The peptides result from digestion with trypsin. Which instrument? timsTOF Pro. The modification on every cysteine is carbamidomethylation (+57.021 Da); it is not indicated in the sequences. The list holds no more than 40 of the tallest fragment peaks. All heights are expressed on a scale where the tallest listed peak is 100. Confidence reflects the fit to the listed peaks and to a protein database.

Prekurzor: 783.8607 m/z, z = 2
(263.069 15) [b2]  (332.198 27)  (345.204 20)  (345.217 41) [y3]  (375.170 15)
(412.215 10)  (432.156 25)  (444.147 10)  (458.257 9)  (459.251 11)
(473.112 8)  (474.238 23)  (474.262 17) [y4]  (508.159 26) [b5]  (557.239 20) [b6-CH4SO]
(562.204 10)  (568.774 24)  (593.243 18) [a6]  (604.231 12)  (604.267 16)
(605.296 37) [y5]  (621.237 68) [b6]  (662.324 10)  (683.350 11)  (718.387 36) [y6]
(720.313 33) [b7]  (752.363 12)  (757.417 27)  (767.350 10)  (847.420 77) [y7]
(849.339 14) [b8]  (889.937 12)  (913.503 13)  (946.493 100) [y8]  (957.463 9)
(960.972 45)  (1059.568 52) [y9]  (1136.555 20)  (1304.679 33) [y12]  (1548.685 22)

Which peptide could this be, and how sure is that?
DM(+15.99)GGMLVELMETPK 95%

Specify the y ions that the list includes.
y3, y4, y5, y6, y7, y8, y9 and y12.

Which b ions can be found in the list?
b2, b5, b6, b7 and b8.